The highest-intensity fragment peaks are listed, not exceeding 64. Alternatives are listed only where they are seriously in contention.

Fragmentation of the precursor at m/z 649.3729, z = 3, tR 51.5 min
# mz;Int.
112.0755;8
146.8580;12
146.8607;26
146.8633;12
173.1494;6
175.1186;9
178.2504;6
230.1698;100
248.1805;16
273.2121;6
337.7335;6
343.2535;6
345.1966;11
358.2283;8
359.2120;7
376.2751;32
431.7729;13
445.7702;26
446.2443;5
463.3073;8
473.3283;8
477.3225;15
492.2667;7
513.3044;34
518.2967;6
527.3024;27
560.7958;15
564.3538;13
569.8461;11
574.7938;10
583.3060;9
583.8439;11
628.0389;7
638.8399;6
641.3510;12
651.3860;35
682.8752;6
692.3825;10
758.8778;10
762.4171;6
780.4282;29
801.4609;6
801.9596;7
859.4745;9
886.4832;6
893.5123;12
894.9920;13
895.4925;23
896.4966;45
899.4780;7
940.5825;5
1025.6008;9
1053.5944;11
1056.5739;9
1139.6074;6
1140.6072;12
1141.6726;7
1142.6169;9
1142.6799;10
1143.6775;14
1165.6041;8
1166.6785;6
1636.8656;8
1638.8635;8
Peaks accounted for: y1 +K[TMT6plex] 376.2751, y2 +T 477.3225, y3 +S 564.3538, y4 +S 651.3860, y5 +E 780.4282, y6 +I 893.5123, y7 +Y 1056.5739, y10++ +K[TMT6plex]ST 801.4609, b1 +[TMT6plex]-D 345.1966, b4++ +K[TMT6plex]ST 445.7702, b5 +Y 1053.5944, b5++ 527.3024, b6 +I 1166.6785, b6++ 583.8439, y5-H2O 762.4171, y8-H2O 1139.6074, b5-H2O++ 518.2967, b8-H2O++ 682.8752, a5 1025.6008, cleaved tag 230.1698, y10++ isotope 801.9596
Top candidate: [TMT6plex]-DK[TMT6plex]STYIESSTK[TMT6plex] - confident
Modifications: a TMT 6/10/11-plex tag on the N-terminus, a TMT 6/10/11-plex tag on K2 and a TMT 6/10/11-plex tag on K11
Chemical formula: C77[13C]12H147N16[15N]3O28
Monoisotopic mass: 1945.0977 Da
Mass error: -0.4 ppm
Explained intensity: 45%
Measured neutral mass: 1945.097 Da
Residues the ladder does not order: K2-T4

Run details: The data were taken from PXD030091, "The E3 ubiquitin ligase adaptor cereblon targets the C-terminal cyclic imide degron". The study covers Homo sapiens and Bos taurus. Sample conditions: strain: MM.1S; material: cells. Digestion of the proteins employed trypsin. Data were collected with HCD fragmentation on Orbitrap Fusion Lumos.